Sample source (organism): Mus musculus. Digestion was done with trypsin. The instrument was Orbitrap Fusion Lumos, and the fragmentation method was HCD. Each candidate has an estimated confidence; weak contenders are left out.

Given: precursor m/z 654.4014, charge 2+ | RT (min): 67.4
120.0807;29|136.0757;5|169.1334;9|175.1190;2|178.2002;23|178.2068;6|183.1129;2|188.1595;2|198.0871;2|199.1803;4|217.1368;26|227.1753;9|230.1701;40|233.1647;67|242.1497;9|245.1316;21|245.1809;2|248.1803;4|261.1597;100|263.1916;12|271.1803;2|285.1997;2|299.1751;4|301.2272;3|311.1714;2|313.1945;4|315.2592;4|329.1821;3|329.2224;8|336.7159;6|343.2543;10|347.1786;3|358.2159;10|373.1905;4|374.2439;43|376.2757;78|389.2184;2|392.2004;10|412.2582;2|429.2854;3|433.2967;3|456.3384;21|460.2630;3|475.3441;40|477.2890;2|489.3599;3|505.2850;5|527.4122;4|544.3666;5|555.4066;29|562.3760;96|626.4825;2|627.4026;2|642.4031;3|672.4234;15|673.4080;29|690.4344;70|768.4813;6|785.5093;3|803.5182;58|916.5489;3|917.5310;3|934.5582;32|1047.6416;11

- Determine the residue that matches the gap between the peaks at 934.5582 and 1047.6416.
  The gap equals 113.0834 and corresponds to leucine or isoleucine (L/I), which has a residue mass of 113.0841.

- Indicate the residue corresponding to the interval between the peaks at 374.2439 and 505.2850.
  The gap amounts to 131.0411; the matching residue is methionine (M) at residue mass 131.0405.

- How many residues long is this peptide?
  It has 9 residues.

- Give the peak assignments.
  376.28 [y1 +K(+229.16)], 475.34 [y2 +V], 562.38 [y3 +S], 690.43 [y4 +Q], 803.52 [y5 +L], 934.56 [y6 +M], 1047.64 [y7 +L], 261.16 [b2 +FL], 374.24 [b3 +L], 505.29 [b4 +M], 544.37 [y3-H2O], 672.42 [y4-H2O], 673.41 [y4-NH3], 336.72 [y4-H2O++], 785.51 [y5-H2O], 916.55 [y6-H2O], 917.53 [y6-NH3], 233.16 [a2], 477.29 [a4], 199.18 [int LL-CO], 217.14 [int LM-CO], 227.18 [int LL], 242.15 [int LQ], 245.13 [int LM], 311.17 [int LQS-H2O], 329.18 [int LQS], 358.22 [int LLM], 373.19 [int MLQ], 120.08 [immonium F], 230.17 [whole tag]

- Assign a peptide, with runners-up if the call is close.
  FLLMLQSVK(+229.16), 99%

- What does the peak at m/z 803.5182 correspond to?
  m/z 803.5182 is identified as y5, representing the last 5 residues (LQSVK), charge 1+.

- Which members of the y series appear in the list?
  y1, y2, y3, y4, y5, y6 and y7.

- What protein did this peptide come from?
  N-alpha-acetyltransferase 15, NatA auxiliary subunit (Naa15, Q80UM3), residues 688 to 696; number of other genes with the same peptide: 1.

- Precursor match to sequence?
  The error is -0.2 ppm relative to the theoretical m/z of 654.4016.